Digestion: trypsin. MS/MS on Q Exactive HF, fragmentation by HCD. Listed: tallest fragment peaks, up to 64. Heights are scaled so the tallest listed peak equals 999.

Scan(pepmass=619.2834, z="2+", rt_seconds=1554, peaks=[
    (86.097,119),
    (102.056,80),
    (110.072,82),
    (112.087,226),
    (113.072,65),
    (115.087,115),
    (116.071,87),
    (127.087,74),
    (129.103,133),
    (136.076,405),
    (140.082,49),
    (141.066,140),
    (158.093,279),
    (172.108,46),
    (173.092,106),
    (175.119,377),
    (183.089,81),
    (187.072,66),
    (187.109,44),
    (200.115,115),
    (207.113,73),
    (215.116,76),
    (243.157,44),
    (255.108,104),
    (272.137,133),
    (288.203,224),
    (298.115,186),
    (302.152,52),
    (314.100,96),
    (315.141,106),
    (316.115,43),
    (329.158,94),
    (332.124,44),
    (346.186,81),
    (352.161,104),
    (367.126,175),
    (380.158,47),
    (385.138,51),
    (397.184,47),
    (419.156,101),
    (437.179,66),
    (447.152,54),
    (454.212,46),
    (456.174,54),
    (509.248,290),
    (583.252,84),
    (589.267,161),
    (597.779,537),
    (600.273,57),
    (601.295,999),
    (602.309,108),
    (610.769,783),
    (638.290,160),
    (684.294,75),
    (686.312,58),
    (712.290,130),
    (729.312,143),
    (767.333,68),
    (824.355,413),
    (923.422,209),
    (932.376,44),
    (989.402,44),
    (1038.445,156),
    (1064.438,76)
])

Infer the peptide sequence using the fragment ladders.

The neutral mass of the precursor (m/z 619.2834, 2+) is 1236.552 Da.

The y ions, taken from the C-terminus, build up from water plus a proton (19.018):
y1 175.119: +156.101 = R
y(n) 346.186: +171.067 = a gap consistent with G + N
y(n) 509.248: +163.062 = Y
y(n) 638.290: +129.042 = E
y(n) 767.333: +129.043 = E
y(n) 824.355: +57.022 = G
y(n) 923.422: +99.067 = V
y(n) 1038.445: +115.023 = D
Between the last y ion and the whole peptide (MH+): 199.11 = a gap consistent with A + K, or A + Q

Take a proton (1.007) as the start and read the b series from the N-terminus:
b(n) 200.115: +199.108 = a gap consistent with A + Q
b(n) 315.141: +115.026 = D
b(n) 600.273: +285.132 = a gap consistent with E + R, or V + W
b(n) 729.312: +129.039 = E

So far the sequence reads [199.108]DVGEEY[171.067]R, with masses in place of the unread parts.

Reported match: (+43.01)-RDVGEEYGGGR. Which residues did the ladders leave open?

199.108 Da is (+43.01)-R, whose residues add up to 199.107.
171.067 Da is GGG, whose residues add up to 171.064.
Calculated mass 1236.548 Da; observed 1236.552 Da.

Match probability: 0.90
Peak labels: precursor-17^2 (610.769) | y(8) (824.355) | Y immonium (136.076) | y(1) (175.119) | y(5) (509.248) | y(1)-17 (158.093) | R-17 immonium (112.087) | y(9) (923.422) | b(2)-17 (298.115) | y(6) (638.290) | y(10) (1038.445) | b(6) (729.312) | y(3)-17 (272.137) | b(6)-17 (712.290) | b(1) (200.115) | b(2) (315.141) | y(4)-17 (329.158) | b(5)-17 (583.252) | y(4) (346.186) | E immonium (102.056) | y(2)-17 (215.116) | y(7) (767.333) | internal GE (187.072) | b(5) (600.273) | b(3)-17 (397.184) | b(4)-17 (454.212) | b(9)-17 (989.402) | b(8)-17 (932.376) | internal GEE (316.115)